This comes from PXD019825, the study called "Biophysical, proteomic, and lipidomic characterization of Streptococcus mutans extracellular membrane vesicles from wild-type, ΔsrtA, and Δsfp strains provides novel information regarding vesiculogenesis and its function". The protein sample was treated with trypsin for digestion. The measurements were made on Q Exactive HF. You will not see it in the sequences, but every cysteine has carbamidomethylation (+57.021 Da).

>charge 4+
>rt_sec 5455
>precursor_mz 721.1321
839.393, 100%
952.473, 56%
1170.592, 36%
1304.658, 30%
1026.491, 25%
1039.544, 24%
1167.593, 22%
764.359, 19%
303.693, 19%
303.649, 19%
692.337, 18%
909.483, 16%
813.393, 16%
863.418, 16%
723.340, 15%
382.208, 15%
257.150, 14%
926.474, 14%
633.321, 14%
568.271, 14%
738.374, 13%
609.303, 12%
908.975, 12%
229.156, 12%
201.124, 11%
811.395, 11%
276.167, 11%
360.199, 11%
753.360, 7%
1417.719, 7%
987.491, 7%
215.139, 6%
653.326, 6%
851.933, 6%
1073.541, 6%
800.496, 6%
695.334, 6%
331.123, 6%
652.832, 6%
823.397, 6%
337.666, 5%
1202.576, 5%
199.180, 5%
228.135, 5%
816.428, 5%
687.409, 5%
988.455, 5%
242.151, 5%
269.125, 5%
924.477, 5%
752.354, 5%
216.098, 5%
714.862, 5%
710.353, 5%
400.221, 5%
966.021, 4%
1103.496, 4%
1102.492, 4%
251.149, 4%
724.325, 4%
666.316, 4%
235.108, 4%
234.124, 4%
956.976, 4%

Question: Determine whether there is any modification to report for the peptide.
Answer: No reportable modification.

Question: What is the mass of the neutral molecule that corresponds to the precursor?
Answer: The value is 2880.499 Da, the product of (m/z − 1.00728) and 4.

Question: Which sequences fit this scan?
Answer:
#1 RYTSTTEILNATLIHQSITGLYETR, very high

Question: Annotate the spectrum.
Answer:
276.167,y2
568.271,y4
738.374,y6
1039.544,y9
1167.593,y10
1304.658,y11
652.832,y11++
1417.719,y12
816.428,y14++
908.975,y16++
609.303,b5
710.353,b6
839.393,b7
952.473,b8
692.337,b6-H2O
956.976,b17-NH3++
811.395,a7
924.477,a8
201.124,internal SI
215.139,internal TL
216.098,internal QS
228.135,internal LN
251.149,internal IH
400.221,internal LNAT
909.483,y16++ iso1

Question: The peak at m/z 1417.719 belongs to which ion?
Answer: It is y12 at m/z 1417.719: the last 12 residues (IHQSITGLYETR), charge 1+.

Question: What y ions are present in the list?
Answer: y2, y4, y6, y9, y10, y11, y12, y14 and y16.

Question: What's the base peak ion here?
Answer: The signal at m/z 839.393 corresponds to b7, namely the first 7 residues (RYTSTTE), charge 1+.